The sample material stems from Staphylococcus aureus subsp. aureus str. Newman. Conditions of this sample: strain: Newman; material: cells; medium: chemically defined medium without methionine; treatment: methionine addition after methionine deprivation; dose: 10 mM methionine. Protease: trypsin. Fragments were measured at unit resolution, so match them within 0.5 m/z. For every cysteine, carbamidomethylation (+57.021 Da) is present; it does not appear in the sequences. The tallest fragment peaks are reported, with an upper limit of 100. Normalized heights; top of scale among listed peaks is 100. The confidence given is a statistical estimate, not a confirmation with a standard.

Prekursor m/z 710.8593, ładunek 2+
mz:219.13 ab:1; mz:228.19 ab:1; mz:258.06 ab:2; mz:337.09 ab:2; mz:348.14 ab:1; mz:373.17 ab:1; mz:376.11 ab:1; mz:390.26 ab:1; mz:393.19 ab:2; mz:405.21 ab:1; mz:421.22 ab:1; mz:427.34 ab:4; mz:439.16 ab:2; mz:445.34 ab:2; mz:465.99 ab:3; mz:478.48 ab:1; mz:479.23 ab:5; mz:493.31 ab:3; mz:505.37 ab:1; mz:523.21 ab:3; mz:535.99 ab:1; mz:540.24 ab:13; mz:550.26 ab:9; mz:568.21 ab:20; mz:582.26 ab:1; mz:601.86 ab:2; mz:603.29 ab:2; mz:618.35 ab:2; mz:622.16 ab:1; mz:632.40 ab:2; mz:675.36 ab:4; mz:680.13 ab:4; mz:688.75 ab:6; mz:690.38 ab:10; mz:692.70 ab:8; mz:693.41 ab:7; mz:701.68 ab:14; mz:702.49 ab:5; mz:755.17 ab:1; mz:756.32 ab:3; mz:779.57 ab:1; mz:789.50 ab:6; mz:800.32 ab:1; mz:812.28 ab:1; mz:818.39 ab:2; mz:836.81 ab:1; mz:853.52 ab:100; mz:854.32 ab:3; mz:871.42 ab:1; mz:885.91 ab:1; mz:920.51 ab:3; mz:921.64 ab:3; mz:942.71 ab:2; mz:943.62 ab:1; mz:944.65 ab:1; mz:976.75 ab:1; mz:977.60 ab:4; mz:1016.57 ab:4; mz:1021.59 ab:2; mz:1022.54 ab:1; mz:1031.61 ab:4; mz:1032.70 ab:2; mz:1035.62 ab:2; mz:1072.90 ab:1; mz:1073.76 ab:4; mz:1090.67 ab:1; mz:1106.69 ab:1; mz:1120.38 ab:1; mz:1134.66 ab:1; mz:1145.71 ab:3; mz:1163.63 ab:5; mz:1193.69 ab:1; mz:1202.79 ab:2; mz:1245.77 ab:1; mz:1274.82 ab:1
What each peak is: y7 at 756.32, y8 at 853.52, y9 at 1016.57, b5 at 568.21, b5-H2O at 550.26, a5 or y5-H2O at 540.24, parent-H2O++ at 701.68
Top candidate: FAEGYPPTINSPK, 99%
Calculated mass: 1419.7034 Da; Explained intensity: 50%; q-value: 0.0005; Protein match: Uncharacterized hydrolase SAV1398 (SAV1398, Q99U87); Location: 285-297; Taxon: Staphylococcus aureus; Neutral mass: 1419.704 Da; Residues whose order the peaks leave open: F1-G4, P7-K13